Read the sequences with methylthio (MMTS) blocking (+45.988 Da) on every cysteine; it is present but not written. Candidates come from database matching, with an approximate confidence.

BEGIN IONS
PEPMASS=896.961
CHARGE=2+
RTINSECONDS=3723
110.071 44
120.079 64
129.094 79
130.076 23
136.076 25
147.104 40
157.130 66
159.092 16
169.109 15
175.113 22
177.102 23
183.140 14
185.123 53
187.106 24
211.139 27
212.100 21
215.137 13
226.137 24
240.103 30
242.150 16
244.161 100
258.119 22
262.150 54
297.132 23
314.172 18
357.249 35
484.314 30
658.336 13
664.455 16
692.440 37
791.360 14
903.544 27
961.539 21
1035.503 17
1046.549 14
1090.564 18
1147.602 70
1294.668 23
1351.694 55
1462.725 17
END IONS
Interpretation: ALEQGFGEDTFQILPK [99%]
Formula: C82H125N19O26; Calculated mass: 1791.9043 Da; Explained intensity: 33%; Observed mass: 1791.907 Da
Ion assignments: immonium F = 120.079, y2 = 244.161, b3 = 314.172, y3 = 357.249, y8 = 961.539, y9 = 1090.564, y10 = 1147.602, y11 = 1294.668, y12 = 1351.694, y13-NH3 = 1462.725

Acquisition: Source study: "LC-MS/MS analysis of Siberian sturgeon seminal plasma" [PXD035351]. Sample: Acipenser baerii. Protease for the digest: trypsin. What were the spectra measured on? Orbitrap Exploris 480.